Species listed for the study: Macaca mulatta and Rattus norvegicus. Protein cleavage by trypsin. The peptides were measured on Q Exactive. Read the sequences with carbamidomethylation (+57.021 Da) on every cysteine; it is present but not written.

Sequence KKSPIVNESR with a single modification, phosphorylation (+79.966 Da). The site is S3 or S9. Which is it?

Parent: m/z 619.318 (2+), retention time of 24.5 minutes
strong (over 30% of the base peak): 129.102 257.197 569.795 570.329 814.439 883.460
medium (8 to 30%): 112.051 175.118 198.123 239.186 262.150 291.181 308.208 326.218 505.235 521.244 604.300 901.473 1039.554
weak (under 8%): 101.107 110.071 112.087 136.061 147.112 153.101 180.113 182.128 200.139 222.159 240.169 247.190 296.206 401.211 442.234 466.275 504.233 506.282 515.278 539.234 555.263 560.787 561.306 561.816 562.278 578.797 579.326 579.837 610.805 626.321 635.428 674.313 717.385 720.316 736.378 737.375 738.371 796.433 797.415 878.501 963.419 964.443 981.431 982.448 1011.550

The site of modification is S3; the peptide is KKS(ph)PIVNESR. S3 accounts for y2+ at 262.150, b4+ at 521.244 and y7+ at 814.439, which S9 cannot do.

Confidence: high
Peaks accounted for: y1+ (175.118); y2+ (262.150); y4+ (505.235); y5+ (604.300); y6+ (717.385); y7+ (814.439); y8+ (981.431); y9++ (555.263); b2+ (257.197); b4+ (521.244); y7-H2O+ (796.433); y7-NH3+ (797.415); y8-H3PO4+ (883.460); y8-H2O+ (963.419); y8-H3PO4++ (442.234); y9-H3PO4+ (1011.550); y9-H3PO4++ (506.282); b2-H2O+ (239.186); b2-NH3+ (240.169); b3-H3PO4+ (326.218); b6-H3PO4+ (635.428); b8-H3PO4+ (878.501); a1+ (101.107); precursor-H3PO4++ (570.329); precursor-NH3++ (610.805); imm(R-NH3) (112.087)